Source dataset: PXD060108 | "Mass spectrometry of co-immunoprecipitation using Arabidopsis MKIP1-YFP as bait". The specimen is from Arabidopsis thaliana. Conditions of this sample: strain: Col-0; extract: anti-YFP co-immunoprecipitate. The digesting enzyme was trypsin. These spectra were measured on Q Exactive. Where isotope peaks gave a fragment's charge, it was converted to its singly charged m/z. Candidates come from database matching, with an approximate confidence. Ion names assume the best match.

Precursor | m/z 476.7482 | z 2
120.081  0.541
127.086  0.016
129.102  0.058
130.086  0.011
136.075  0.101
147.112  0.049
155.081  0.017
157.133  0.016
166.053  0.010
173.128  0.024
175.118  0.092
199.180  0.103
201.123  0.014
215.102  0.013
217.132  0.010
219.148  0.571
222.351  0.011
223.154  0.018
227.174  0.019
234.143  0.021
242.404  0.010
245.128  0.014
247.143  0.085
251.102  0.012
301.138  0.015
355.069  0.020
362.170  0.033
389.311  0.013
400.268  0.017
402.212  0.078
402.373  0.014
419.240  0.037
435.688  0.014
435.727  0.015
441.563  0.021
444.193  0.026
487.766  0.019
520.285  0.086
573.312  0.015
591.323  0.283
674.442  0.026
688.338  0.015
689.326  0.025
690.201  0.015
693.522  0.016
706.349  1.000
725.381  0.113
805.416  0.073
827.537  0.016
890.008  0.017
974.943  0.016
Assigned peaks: 175.118 (y_1 +R), 419.240 (y_3 +PF), 520.285 (y_4 +T), 591.323 (y_5 +A), 706.349 (y_6 +D), 805.416 (y_7 +V), 247.143 (b_2 +FV), 362.170 (b_3 +D), 402.212 (y_3-NH3), 573.312 (y_5-H2O), 688.338 (y_6-H2O), 689.326 (y_6-NH3), 219.148 (a_2), 215.102 (internal VD), 217.132 (internal PF-CO), 245.128 (internal PF), 120.081 (Imm-F)
Top hit: FVDATPFR (99%)
Elemental formula: C45H65N11O12
Matched intensity: 77%
Bond coverage: 6 of 7
Neutral mass: 951.482 Da